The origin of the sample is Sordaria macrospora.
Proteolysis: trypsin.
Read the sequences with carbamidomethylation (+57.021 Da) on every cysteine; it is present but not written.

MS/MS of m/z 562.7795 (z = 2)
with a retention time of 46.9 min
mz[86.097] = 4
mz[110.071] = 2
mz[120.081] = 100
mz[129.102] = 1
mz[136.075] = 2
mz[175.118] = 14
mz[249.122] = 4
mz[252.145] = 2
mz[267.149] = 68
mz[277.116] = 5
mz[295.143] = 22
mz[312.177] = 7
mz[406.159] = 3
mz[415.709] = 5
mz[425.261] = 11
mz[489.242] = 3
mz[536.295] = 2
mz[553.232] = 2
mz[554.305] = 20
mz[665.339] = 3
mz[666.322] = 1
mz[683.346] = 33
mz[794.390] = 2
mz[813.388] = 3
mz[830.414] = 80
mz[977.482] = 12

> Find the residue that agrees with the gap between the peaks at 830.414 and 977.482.
The step is 147.068; phenylalanine (F) has residue mass 147.068 and matches it.

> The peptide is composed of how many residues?
Residue count: 8.

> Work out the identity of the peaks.
175.118: y1 +R
312.177: y2 +H
425.261: y3 +I
554.305: y4 +E
683.346: y5 +E
830.414: y6 +F
415.709: y6(2+)
977.482: y7 +F
489.242: y7(2+)
295.143: b2 +FF
536.295: y4-H2O
665.339: y5-H2O
666.322: y5-NH3
267.149: a2
249.122: internal FE-CO
277.116: internal FE
406.159: internal FEE
553.232: internal FFEE
86.097: imm L/I
110.071: imm H
120.081: imm F

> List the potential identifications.
FFFEEIHR
Estimated confidence: 0.99

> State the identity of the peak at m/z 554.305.
Assignment for m/z 554.305: y4, i.e. the last 4 residues (EIHR), charge 1+.

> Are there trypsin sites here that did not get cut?
The peptide contains none.

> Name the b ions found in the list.
b2.